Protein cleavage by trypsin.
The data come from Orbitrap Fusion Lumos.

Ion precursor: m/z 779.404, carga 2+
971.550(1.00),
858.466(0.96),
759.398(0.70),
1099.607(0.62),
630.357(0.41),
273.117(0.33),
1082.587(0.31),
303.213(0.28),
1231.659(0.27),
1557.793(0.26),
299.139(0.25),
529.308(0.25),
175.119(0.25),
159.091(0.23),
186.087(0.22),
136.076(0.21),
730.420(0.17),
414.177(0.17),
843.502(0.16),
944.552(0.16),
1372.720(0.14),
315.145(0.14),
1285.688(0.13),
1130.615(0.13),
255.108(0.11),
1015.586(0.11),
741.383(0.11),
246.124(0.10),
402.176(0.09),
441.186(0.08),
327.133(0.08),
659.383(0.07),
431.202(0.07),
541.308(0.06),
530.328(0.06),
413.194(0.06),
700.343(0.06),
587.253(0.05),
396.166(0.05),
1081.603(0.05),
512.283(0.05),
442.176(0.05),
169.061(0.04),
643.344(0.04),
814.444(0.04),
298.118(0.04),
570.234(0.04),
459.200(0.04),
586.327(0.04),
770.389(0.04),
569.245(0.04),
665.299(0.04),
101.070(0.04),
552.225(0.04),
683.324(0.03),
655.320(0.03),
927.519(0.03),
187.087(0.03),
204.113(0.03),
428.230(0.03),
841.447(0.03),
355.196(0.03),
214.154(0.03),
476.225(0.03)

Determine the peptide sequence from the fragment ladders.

The precursor sits at m/z 779.404 with charge 2+, so the neutral mass is 1556.793 Da.

y-ion ladder, read starting at the C-terminus, from H2O plus a proton (19.018):
y1 175.119: +156.101 = R
y2 303.213: +128.094 = K
y4 529.308: +226.095 = a gap (could be E + P, in either order)
y5 630.357: +101.049 = T
y6 759.398: +129.041 = E
y7 858.466: +99.068 = V
y8 971.550: +113.084 = L/I
y9 1099.607: +128.057 = Q
y10 1285.688: +186.081 = W
y11 1372.720: +87.032 = S
Subtract the last y ion from the whole peptide (MH+): 185.08 = a gap (could be A + N, or G + Q, in either order)

b ions, from the N-terminus, starting at a proton (1.007):
b2 186.087: +185.080 = a gap (could be A + N, or G + Q, in either order)
b3 273.117: +87.030 = S
b4 459.200: +186.083 = W
b5 587.253: +128.053 = Q
b6 700.343: +113.090 = L/I

These singly charged ions give only part of the sequence: [185.080 Da]SWQLVET[226.095 Da]KR. I and L are not distinguished.

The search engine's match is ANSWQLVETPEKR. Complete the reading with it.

185.080 Da is AN, whose residues add up to 185.080.
226.095 Da is PE, whose residues add up to 226.095.
The peptide's calculated mass is 1556.795 Da.

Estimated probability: 99%
Fragment annotation: 101.07 = imm(Q), 159.09 = imm(W), 169.06 = b2-NH3, 175.12 = y1, 186.09 = b2, 255.11 = b3-H2O, 273.12 = b3, 303.21 = y2, 315.15 = WQ internal, 355.20 = PEK internal, 402.18 = SWQ internal, 428.23 = WQL internal, 431.20 = a4, 441.19 = b4-H2O, 442.18 = b4-NH3, 459.20 = b4, 512.28 = y4-NH3, 529.31 = y4, 541.31 = y9-H2O^2+, 569.25 = b5-H2O, 570.23 = b5-NH3, 587.25 = b5, 630.36 = y5, 643.34 = y10^2+, 700.34 = b6, 741.38 = y6-H2O, 759.40 = y6, 841.45 = y7-NH3, 858.47 = y7, 971.55 = y8, 1081.60 = y9-H2O, 1082.59 = y9-NH3, 1099.61 = y9, 1285.69 = y10, 1372.72 = y11, 1557.79 = prec